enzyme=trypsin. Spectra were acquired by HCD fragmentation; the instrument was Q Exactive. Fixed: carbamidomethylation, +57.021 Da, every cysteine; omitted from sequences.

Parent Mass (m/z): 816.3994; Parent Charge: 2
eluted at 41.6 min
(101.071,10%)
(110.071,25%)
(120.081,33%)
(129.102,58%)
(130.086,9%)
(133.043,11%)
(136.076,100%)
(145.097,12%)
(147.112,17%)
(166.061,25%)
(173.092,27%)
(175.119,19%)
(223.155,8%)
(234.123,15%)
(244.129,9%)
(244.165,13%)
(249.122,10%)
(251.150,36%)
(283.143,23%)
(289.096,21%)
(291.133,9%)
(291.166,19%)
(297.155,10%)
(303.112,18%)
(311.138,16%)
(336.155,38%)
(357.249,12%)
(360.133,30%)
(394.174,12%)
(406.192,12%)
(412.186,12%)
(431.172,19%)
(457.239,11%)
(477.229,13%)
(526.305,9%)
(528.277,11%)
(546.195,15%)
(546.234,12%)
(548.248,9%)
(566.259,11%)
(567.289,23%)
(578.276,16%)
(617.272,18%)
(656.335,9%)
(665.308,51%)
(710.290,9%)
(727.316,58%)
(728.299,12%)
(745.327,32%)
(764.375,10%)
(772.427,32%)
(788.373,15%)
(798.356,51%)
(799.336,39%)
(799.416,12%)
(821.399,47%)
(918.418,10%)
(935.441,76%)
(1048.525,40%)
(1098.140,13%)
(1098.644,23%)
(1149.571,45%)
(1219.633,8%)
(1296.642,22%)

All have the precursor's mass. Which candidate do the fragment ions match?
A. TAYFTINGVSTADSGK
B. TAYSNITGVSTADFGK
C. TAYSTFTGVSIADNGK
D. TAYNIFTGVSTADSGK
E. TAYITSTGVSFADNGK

Select A (TAYFTINGVSTADSGK). The b and y ions that match come to 14 for A, 4 for B, 4 for C, 11 for D and 4 for E.

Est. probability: 0.99
Peak assignments: 147.11 -> y(1)+, 291.17 -> y(3)+, 406.19 -> y(4)+, 477.23 -> y(5)+, 578.28 -> y(6)+, 665.31 -> y(7)+, 764.38 -> y(8)+, 821.40 -> y(9)+, 935.44 -> y(10)+, 1048.53 -> y(11)+, 1149.57 -> y(12)+, 1296.64 -> y(13)+, 173.09 -> b(2)+, 336.16 -> b(3)+, 129.10 -> y(1)-H2O+, 130.09 -> y(1)-NH3+, 918.42 -> y(10)-NH3+, 566.26 -> b(5)-H2O+, 145.10 -> a(2)+, 244.13 -> internal GVS, 249.12 -> internal FT, 283.14 -> internal YF-CO, 311.14 -> internal YF, 394.17 -> internal YFT-H2O, 412.19 -> internal YFT, 120.08 -> imm F, 136.08 -> imm Y